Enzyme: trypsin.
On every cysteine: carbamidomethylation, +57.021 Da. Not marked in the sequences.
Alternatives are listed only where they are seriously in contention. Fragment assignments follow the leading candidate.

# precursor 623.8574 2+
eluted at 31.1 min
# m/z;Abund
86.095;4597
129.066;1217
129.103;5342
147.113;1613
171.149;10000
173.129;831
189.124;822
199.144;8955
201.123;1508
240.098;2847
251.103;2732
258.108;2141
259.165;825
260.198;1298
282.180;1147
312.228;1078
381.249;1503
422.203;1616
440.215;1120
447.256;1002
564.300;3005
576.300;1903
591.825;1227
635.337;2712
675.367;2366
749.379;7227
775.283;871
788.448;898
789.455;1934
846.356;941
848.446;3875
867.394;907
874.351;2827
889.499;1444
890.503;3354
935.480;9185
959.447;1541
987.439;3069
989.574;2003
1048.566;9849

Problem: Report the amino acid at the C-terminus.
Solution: Residue: lysine (K).

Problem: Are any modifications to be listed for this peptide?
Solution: None to report.

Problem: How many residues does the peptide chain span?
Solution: Number of residues: 13.

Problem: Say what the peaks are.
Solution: [(147.11, "y1"), (564.30, "y6"), (635.34, "y7"), (749.38, "y8"), (848.45, "y9"), (935.48, "y10"), (1048.57, "y11"), (199.14, "b2"), (312.23, "b3"), (129.10, "y1-H2O"), (381.25, "b4-H2O"), (171.15, "a2"), (129.07, "AG internal"), (173.13, "LS-CO internal"), (201.12, "LS internal"), (86.10, "imm(L/I)")]

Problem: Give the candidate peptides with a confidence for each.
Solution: {"VVLSVNAGSSSVK": "fairly high"}

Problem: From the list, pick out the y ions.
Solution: y1, y6, y7, y8, y9, y10 and y11.

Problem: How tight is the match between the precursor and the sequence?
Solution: By calculation the m/z is 623.8537, which means an error of +5.9 ppm.

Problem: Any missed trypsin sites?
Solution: It has none.

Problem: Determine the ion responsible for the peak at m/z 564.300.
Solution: For m/z 564.300, the assignment is y6: the last 6 residues (GSSSVK), charge 1+.